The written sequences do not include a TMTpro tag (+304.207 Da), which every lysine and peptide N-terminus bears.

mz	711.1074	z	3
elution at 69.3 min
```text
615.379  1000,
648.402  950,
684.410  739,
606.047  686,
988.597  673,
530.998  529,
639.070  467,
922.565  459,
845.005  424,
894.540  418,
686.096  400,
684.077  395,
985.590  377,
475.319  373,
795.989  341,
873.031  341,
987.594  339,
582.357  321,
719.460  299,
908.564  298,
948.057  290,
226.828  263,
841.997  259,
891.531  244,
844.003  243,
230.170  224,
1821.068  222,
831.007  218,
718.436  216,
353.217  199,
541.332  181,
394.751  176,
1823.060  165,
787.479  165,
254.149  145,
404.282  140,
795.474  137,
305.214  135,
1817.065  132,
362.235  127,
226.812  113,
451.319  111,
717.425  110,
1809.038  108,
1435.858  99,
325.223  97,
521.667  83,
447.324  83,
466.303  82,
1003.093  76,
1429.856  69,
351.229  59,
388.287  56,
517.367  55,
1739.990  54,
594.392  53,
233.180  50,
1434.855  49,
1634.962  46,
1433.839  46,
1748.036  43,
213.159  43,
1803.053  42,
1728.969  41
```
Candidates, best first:
1. VLRDQLKEPGVVIG, probable, 90%
Formula: C84[13C]14H169N21[15N]4O26
Error: -0.8 ppm
Share of listed intensity explained: 13%
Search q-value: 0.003
Organism: Bdellovibrio bacteriovorus
Peak assignments:
```text
615.379  1000 <?>,
648.402  950 <?>,
684.410  739 <?>,
606.047  686 <?>,
988.597  673 <?>,
530.998  529 <?>,
639.070  467 <?>,
922.565  459 <b11^2+>,
845.005  424 <?>,
894.540  418 <?>,
686.096  400 <?>,
684.077  395 <?>,
985.590  377 <?>,
475.319  373 <?>,
795.989  341 <b8^2+>,
873.031  341 <b10^2+>,
987.594  339 <?>,
582.357  321 <?>,
719.460  299 <?>,
908.564  298 <?>,
948.057  290 <?>,
226.828  263 <?>,
841.997  259 <?>,
891.531  244 <?>,
844.003  243 <?>,
230.170  224 <?>,
1821.068  222 <?>,
831.007  218 <?>,
718.436  216 <?>,
353.217  199 <?>,
541.332  181 <y6>,
394.751  176 <b4^2+>,
1823.060  165 <?>,
787.479  165 <b8-17^2+>,
254.149  145 <?>,
404.282  140 <b1>,
795.474  137 <?>,
305.214  135 <tag ion>,
1817.065  132 <?>,
362.235  127 <?>,
226.812  113 <?>,
451.319  111 <?>,
717.425  110 <?>,
1809.038  108 <?>,
1435.858  99 <?>,
325.223  97 <?>,
521.667  83 <?>,
447.324  83 <?>,
466.303  82 <?>,
1003.093  76 <?>,
1429.856  69 <?>,
351.229  59 <?>,
388.287  56 <?>,
517.367  55 <b2>,
1739.990  54 <?>,
594.392  53 <?>,
233.180  50 <?>,
1434.855  49 <?>,
1634.962  46 <?>,
1433.839  46 <?>,
1748.036  43 <?>,
213.159  43 <?>,
1803.053  42 <?>,
1728.969  41 <?>
```

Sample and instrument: Taxonomy: Bdellovibrio bacteriovorus HD100. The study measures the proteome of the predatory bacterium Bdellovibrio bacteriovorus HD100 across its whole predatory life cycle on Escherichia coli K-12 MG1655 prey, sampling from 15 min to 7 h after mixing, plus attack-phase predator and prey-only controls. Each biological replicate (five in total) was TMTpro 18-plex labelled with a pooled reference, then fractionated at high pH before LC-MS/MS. Recorded for this sample: strain: HD100 and K-12 MG1655; material: cell pellet; genotype: wild type; medium: Ca/HEPES buffer. The proteins were cleaved with trypsin. Instrument of acquisition: Orbitrap Fusion Lumos.